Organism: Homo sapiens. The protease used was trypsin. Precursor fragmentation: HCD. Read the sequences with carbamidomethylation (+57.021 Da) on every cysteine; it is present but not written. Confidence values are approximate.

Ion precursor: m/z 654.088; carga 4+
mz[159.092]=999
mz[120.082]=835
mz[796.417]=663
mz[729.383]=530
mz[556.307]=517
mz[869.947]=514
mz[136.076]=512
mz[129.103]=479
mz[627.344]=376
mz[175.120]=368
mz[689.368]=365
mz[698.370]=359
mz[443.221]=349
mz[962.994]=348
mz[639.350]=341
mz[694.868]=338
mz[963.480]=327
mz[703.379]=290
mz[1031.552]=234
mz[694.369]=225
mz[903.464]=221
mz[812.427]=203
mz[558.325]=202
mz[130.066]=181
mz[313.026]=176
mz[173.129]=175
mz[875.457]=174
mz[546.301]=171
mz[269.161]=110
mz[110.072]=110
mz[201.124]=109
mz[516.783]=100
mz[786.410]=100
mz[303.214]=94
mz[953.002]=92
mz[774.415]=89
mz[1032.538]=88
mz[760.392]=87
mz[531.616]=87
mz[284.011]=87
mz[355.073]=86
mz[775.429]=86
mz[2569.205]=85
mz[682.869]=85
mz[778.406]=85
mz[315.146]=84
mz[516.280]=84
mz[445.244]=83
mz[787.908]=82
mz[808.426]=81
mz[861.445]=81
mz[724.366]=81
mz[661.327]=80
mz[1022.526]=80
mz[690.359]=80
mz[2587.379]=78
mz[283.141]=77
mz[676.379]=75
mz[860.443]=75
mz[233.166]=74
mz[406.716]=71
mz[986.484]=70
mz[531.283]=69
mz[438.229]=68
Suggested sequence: TSKQIMWFWQFVKEIDNEKR (99%)
Molecular formula: C121H181N31O32S; Calculated mass: 2612.3210 Da; Share of listed intensity explained: 57%; Protein match: E3 ubiquitin-protein ligase Itchy homolog (ITCH, Q96J02); Location: 805-824; Residues the ladder does not order: T1-K3, F11-V12, N17-E18
What each peak is:
120.082,immonium F
159.092,b3++
175.120,y1
303.214,y2
315.146,WQ internal
438.229,b7++
443.221,y7-H2O++
445.244,b4
516.280,y8++
516.783,y8++ isotope
531.283,y12+++
531.616,y12+++ isotope
546.301,y4
558.325,b5
639.350,y10++
661.327,y5
689.368,b6
694.369,y11-H2O++
694.868,y11-NH3++
703.379,y11++
774.415,y6
787.908,y12-NH3++
796.417,y12++
861.445,y13-NH3++
869.947,y13++
875.457,b7
903.464,y7
962.994,y14++
1022.526,b8
1031.552,y8